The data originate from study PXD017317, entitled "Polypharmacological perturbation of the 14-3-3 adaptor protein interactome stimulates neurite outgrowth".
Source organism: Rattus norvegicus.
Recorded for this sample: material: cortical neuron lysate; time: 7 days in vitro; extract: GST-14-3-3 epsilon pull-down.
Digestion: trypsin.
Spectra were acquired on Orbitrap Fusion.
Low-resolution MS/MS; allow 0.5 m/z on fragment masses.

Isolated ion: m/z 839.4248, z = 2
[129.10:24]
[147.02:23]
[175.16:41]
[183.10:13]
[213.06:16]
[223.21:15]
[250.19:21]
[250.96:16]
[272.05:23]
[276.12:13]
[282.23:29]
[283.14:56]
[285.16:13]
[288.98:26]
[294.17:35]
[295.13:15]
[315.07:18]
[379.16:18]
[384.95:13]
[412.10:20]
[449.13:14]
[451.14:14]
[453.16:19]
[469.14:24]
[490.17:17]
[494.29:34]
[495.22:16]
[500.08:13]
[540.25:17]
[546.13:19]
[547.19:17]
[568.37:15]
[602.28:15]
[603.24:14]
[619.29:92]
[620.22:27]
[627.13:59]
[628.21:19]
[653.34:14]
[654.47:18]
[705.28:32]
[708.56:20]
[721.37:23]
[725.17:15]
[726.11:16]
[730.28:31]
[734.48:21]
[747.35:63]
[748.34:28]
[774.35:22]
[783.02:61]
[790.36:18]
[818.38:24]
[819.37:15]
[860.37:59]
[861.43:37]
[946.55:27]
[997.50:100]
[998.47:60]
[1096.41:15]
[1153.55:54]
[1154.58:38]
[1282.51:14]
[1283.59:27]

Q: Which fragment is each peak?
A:
| m/z | ion |
|---|---|
| 997.50 | y8+ |
| 619.29 | y5+ |
| 747.35 | y6+ |
| 783.02 | y14++ |
| 998.47 | y8+ isotope |
| 860.37 | y7+ |
| 1153.55 | y10+ |
| 175.16 | y1+ |
| 1154.58 | y10+ isotope |
| 861.43 | y7+ isotope |
| 730.28 | y6-NH3+ |
| 748.34 | y6+ isotope |
| 620.22 | y5+ isotope |
| 818.38 | b8+ |
| 250.19 | b3-H2O+ |
| 734.48 | y13++ |
| 379.16 | b4-NH3+ |
| 602.28 | y5-NH3+ |
| 1096.41 | y9+ |
| 819.37 | b8+ isotope |
| 653.34 | a7+ |
| 1282.51 | y11+ |
| 183.10 | a2+ |

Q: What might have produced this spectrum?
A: LPGQEGVHIQPMSER
How sure: near certain, 99%

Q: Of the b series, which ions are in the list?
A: b8.

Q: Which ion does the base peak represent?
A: The annotation at m/z 997.50 is y8+, which stands for the last 8 residues (HIQPMSER), charge 1+.

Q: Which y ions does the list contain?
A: y1, y5, y6, y7, y8, y9, y10, y11, y13 and y14.